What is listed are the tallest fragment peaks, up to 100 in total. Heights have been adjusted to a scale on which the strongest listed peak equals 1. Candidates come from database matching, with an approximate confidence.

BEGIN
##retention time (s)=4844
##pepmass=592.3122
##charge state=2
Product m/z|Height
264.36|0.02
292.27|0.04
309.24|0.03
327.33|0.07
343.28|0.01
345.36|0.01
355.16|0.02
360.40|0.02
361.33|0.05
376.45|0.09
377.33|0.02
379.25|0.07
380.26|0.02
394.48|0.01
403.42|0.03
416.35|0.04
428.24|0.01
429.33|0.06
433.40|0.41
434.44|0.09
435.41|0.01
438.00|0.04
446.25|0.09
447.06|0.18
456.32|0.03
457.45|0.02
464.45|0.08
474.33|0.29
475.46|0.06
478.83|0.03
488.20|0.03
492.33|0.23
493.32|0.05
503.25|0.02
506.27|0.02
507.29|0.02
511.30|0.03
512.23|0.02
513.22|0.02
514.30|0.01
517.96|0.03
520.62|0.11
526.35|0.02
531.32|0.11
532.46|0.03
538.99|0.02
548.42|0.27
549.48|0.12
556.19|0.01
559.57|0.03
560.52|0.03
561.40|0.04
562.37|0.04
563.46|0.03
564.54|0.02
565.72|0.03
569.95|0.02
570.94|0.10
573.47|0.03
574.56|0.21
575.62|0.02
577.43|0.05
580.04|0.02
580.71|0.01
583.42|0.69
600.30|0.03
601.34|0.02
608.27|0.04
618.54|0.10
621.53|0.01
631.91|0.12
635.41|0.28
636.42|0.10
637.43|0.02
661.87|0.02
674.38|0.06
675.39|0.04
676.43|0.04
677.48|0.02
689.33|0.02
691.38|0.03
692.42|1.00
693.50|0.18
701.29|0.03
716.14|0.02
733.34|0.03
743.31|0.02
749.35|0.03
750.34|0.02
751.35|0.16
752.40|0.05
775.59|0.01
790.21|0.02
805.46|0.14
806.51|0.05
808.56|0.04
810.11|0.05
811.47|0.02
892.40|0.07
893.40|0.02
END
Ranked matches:
1. SGFSLGSDGK(+229.16) | 0.99
Molecular formula: C48[13C]4H83N12[15N]O18; Theoretical neutral mass: 1182.6084 Da; Backbone bonds with an ion: 8 of 9; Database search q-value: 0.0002; Source protein: Prolow-density lipoprotein receptor-related protein 1 (Lrp1, Q91ZX7); Residues: 509-518; Protein's organism: Mus musculus; Measured neutral mass: 1182.610 Da
Explained peaks: 292.27 [b3]; 361.33 [b4-H2O]; 376.45 [y1]; 377.33 [y1 M+1]; 379.25 [b4]; 380.26 [b4 M+1]; 416.35 [y2-NH3]; 433.40 [y2]; 434.44 [y2 M+1]; 447.06 [y7²⁺]; 474.33 [b5-H2O]; 475.46 [b5-H2O M+1]; 492.33 [b5]; 493.32 [b5 M+1]; 520.62 [y8²⁺]; 531.32 [b6-H2O]; 532.46 [b6-H2O M+1]; 548.42 [y3]; 549.48 [y3 M+1]; 583.42 [precursor-H2O²⁺]; 635.41 [y4]; 636.42 [b7]; 637.43 [b7 M+1]; 692.42 [y5]; 693.50 [y5 M+1]; 733.34 [b8-H2O]; 751.35 [b8]; 752.40 [b8 M+1]; 805.46 [y6]; 806.51 [y6 M+1]

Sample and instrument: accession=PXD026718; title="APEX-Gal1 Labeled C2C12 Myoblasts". Sample organism: Mus musculus. Sample conditions: strain: C2C12; material: myoblast cells; treatment: APEX-galectin-1 proximity labeling; extract: streptavidin enrichment of biotinylated proteins. Peptides were produced with trypsin as the protease. Fragment spectra were generated by CID and measured on Orbitrap Fusion. Fragment m/z values are accurate only to about 0.5.